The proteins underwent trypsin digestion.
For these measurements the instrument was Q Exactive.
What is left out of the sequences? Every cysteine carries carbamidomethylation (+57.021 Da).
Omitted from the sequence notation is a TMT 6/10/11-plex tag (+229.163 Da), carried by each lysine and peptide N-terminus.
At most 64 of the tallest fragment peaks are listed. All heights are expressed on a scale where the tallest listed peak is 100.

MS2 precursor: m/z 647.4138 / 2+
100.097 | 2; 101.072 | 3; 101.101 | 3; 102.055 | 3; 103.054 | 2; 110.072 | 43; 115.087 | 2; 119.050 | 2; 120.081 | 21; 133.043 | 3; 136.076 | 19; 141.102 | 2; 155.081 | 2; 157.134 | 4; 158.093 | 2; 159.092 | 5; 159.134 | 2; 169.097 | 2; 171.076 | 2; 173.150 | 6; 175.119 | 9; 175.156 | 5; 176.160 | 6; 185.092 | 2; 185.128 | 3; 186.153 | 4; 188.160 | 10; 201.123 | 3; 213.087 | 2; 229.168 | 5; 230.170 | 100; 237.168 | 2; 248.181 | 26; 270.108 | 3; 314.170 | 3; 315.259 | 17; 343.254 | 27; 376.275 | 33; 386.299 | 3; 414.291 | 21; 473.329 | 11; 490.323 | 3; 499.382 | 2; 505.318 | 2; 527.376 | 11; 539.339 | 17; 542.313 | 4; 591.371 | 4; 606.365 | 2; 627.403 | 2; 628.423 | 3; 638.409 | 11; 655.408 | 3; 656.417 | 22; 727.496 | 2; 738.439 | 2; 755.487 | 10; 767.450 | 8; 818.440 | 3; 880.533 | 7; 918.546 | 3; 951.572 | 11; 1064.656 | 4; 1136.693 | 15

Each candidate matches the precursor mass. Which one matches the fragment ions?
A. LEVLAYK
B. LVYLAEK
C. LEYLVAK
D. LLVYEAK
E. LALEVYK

Best fit: E
Matches among the b and y ions: 6 for A, 5 for B, 4 for C, 4 for D and 12 for E.

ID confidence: confident, 99%
Annotated peaks: Imm-E at 102.055, Imm-Y at 136.076, tag ion at 230.170, int. ALE at 314.170, a1 at 315.259, b1 at 343.254, y1 at 376.275, a2 at 386.299, b2 at 414.291, a3 at 499.382, b3 at 527.376, y2 at 539.339, a4 at 628.423, y3 at 638.409, b4 at 656.417, a5 at 727.496, b5 at 755.487, y4 at 767.450, y5 at 880.533, b6 at 918.546, y6 at 951.572